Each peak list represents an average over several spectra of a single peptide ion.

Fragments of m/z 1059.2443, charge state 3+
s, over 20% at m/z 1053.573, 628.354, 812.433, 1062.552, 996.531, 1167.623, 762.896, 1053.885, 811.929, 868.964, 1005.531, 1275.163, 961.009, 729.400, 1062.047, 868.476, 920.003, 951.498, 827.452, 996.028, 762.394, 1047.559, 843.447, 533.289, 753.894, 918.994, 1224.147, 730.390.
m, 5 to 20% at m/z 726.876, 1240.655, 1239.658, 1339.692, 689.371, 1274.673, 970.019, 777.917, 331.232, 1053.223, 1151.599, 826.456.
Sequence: SVHFPVAALAAMSLGAVLTTANPLNTPAEIAK
Match confidence: 0.90
Lower-ranked matches: none found
Modified residues: none | Molecular formula: C143H235N37O42S | Monoisotopic mass: 3174.7111 Da | Matched intensity: 71%
Annotation: 331.23 is y_3; 628.35 is y_6; 689.37 is b_14-18^2+; 726.88 is b_15^2+; 729.40 is y_7; 762.39 is b_16^2+; 762.90 is b_16^2+ isotope; 811.93 is b_17^2+; 812.43 is b_17^2+ isotope; 843.45 is y_8; 868.48 is b_18^2+; 868.96 is b_18^2+ isotope; 918.99 is b_19^2+; 996.03 is b_21-18^2+; 996.53 is b_21-18^2+ isotope; 1047.56 is y_21-18^2+; 1053.22 is p-18^3+; 1053.57 is y_10; 1062.05 is b_22^2+; 1062.55 is b_22^2+ isotope; 1167.62 is y_11; 1224.15 is b_25^2+; 1274.67 is b_26^2+; 1275.16 is b_26^2+ isotope; 1339.69 is y_13

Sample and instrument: Source organism: Zea mays. The fragmentation method was CID.